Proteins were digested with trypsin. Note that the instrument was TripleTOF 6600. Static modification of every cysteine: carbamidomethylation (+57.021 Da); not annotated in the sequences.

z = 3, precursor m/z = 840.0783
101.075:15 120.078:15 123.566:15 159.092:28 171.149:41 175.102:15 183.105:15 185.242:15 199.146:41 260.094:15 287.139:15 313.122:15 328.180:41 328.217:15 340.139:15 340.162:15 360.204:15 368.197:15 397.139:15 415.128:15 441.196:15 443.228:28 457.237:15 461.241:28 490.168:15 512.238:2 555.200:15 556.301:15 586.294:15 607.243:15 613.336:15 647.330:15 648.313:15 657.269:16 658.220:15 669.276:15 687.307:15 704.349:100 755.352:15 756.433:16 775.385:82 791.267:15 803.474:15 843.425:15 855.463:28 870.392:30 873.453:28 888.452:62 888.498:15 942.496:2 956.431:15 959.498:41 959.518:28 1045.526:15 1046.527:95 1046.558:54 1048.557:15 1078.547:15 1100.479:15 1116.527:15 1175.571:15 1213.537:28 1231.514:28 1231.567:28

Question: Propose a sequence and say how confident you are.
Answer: VVELDTESDGADLQSALAGWTGQR, 0.99

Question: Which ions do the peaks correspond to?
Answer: 360.204 = y3, 461.241 = y4, 647.330 = y5, 704.349 = y6, 775.385 = y7, 888.452 = y8, 959.498 = y9, 1046.527 = y10, 199.146 = b2, 328.180 = b3, 556.301 = b5, 873.453 = b8, 1116.527 = b11, 1231.514 = b12, 443.228 = y4-H2O, 687.307 = y6-NH3, 942.496 = y9-NH3, 1213.537 = b12-H2O, 171.149 = a2, 287.139 = internal QSA, 457.237 = internal VELD, 159.092 = Imm-W

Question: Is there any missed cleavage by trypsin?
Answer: It has none.

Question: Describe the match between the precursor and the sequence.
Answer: The calculated m/z comes out at 840.0734, for an error of +5.9 ppm.